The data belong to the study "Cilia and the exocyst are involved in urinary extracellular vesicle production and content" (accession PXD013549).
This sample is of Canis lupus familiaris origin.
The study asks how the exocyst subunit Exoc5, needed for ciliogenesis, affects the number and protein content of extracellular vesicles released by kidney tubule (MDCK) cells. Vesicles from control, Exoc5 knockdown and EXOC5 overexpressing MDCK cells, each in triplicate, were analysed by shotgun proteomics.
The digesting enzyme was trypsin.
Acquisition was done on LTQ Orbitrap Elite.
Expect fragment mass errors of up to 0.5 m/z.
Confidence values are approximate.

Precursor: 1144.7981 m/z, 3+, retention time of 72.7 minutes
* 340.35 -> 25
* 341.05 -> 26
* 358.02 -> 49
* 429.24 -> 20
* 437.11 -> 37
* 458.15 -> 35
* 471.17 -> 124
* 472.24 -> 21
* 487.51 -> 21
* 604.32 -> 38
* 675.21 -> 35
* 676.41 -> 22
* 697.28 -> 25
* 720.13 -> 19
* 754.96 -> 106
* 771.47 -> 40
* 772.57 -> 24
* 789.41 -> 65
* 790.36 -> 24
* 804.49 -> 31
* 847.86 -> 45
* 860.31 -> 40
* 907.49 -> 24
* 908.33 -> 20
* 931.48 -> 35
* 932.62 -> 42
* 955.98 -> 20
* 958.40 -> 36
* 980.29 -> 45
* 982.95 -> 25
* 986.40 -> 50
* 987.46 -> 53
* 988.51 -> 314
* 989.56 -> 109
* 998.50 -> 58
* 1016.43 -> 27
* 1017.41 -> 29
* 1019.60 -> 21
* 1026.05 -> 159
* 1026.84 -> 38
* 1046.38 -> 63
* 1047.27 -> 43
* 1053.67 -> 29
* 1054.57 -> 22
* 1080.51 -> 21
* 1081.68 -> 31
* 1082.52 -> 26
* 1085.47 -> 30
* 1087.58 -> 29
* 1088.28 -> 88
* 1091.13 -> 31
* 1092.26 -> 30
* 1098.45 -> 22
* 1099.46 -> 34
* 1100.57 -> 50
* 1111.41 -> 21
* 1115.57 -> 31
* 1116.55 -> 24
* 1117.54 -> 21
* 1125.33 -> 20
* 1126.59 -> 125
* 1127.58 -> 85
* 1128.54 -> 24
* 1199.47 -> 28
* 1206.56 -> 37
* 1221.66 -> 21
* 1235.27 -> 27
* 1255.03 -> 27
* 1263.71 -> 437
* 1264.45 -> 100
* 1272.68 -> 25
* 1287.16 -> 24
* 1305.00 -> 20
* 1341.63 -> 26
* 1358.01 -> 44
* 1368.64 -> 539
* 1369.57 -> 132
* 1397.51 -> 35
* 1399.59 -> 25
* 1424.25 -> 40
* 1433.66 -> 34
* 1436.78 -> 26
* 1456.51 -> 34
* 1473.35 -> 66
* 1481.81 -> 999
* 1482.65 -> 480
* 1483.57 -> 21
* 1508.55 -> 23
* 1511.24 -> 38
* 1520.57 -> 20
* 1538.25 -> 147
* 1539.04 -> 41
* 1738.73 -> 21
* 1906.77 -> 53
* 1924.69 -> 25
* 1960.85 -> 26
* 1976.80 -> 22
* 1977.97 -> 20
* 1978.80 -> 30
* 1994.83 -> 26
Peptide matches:
1. [+57.0215]-DGQLPEPIGC[+57.0215]GC[+57.0215]DPQGSVSSQC[+57.0215]DAAGQC[+57.0215]HC[+57.0215]K 0.60
2. D[+57.0215]GQLPEPIGC[+57.0215]GC[+57.0215]DPQGSVSSQC[+57.0215]DAAGQC[+57.0215]HC[+57.0215]K 0.10
3. anything else 0.30
Positional isomers that this scan does not fully resolve.
Observed mass: 3431.372 Da
Ions assigned (first sequence): 341.05: b3-NH3; 358.02: b3; 471.17: b4; 472.24: b4 isotope; 604.32: y4; 697.28: b6; 754.96: y13++; 789.41: y6; 790.36: y6 isotope; 847.86: y15++; 860.31: y7; 907.49: b8; 988.51: y27+++ or y18++; 1026.05: y28+++; 1126.59: y20++; 1206.56: y10; 1263.71: y23++; 1287.16: b24++; 1341.63: b12; 1368.64: y25++; 1456.51: b13; 1481.81: y27++; 1508.55: y13; 1538.25: y28++; 1738.73: b16; 1906.77: b18-H2O; 1924.69: b18; 1976.80: y18; 1977.97: y18 isotope